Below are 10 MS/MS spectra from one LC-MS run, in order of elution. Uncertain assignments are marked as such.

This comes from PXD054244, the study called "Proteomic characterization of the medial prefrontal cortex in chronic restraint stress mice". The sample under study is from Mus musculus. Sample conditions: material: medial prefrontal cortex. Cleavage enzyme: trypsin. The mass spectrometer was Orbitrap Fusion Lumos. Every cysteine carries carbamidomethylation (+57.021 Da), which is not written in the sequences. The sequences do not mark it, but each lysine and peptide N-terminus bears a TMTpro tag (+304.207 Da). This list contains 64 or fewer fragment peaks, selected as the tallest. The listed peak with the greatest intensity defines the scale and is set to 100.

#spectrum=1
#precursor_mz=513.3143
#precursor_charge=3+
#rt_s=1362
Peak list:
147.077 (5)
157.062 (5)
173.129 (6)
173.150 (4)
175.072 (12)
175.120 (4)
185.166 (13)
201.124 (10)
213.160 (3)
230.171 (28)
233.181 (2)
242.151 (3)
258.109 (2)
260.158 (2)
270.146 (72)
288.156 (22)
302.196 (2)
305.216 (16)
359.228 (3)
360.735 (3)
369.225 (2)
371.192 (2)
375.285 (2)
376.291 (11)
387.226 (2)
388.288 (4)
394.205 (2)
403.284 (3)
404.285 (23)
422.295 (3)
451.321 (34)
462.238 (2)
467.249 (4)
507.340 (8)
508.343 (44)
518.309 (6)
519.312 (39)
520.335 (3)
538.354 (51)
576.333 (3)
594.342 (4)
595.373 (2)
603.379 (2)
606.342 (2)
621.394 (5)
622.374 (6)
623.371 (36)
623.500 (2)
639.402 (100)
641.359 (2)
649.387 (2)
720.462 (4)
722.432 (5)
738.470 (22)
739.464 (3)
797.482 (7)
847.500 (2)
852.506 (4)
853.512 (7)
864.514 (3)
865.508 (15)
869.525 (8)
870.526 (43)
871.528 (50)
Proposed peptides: no reliable match

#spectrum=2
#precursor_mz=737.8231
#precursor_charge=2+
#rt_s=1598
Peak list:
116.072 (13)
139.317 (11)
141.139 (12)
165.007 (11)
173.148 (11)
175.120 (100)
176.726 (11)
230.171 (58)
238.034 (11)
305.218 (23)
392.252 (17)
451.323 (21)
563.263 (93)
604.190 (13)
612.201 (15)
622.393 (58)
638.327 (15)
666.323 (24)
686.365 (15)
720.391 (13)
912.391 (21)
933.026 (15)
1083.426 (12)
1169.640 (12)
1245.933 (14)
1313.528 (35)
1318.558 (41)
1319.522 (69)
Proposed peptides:
1. SNCMDCLDR (50%)
Ion assignments:
ion	m/z
y1	175.120
tag ion	305.218
b1	392.252
y4	563.263
a3	638.327
b3	666.323
b5	912.391

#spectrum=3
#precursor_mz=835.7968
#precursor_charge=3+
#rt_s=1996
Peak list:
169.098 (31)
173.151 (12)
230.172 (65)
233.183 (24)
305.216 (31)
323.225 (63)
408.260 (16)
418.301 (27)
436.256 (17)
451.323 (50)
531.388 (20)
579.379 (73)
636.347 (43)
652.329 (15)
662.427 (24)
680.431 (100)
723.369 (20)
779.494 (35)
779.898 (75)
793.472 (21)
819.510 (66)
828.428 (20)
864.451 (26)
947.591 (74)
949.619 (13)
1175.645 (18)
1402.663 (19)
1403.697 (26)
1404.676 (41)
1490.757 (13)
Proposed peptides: not identified

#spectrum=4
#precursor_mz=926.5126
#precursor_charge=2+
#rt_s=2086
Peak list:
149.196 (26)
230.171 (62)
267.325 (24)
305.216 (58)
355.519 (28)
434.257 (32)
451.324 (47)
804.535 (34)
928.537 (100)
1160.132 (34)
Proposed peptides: not identified

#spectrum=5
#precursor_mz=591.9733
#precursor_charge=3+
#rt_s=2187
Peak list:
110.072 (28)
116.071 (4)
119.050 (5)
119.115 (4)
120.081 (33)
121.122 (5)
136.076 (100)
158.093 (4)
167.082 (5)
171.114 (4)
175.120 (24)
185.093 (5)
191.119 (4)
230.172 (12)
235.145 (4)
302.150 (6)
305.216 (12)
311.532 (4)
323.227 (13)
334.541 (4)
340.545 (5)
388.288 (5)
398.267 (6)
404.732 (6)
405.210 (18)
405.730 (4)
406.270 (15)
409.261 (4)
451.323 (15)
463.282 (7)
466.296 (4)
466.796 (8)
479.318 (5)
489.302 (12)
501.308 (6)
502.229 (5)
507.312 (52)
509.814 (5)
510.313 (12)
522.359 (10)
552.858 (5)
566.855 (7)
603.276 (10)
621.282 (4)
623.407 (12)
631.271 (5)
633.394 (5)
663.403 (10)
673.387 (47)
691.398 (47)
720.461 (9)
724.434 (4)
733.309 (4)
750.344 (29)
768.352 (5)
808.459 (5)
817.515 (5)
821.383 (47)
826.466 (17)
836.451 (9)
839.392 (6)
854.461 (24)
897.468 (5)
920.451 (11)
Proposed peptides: unidentified

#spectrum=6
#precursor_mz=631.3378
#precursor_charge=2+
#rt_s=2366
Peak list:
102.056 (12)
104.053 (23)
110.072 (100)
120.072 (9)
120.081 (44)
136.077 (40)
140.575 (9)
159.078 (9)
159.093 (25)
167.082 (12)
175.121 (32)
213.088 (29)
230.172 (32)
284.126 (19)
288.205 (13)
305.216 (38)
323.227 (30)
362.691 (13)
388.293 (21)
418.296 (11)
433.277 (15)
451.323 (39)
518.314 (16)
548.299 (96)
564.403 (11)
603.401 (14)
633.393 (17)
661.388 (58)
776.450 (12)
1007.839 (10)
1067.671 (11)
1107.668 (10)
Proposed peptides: no peptide assigned

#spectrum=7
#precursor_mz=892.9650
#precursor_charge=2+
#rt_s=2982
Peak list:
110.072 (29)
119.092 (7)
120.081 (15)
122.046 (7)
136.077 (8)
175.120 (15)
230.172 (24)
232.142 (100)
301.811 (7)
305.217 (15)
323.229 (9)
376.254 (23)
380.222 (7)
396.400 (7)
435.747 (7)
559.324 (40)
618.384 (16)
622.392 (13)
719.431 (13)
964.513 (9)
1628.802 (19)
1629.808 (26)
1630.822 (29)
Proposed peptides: not identified

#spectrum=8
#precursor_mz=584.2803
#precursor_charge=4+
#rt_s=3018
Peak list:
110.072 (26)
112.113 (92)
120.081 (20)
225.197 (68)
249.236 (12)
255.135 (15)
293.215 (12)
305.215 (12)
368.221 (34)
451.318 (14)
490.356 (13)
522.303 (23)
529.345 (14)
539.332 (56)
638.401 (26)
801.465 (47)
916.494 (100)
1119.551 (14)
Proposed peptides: no confident match

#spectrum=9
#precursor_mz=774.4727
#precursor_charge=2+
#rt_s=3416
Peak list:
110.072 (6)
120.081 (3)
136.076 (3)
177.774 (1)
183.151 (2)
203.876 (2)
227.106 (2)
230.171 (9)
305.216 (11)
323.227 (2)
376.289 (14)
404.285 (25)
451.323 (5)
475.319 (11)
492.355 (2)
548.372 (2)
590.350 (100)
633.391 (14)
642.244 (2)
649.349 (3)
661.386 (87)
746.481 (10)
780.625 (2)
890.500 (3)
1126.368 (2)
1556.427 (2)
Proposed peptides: no reliable match

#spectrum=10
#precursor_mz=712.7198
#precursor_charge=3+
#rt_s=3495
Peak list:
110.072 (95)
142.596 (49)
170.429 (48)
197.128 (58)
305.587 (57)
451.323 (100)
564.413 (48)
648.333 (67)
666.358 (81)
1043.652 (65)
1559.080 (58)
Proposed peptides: no reliable match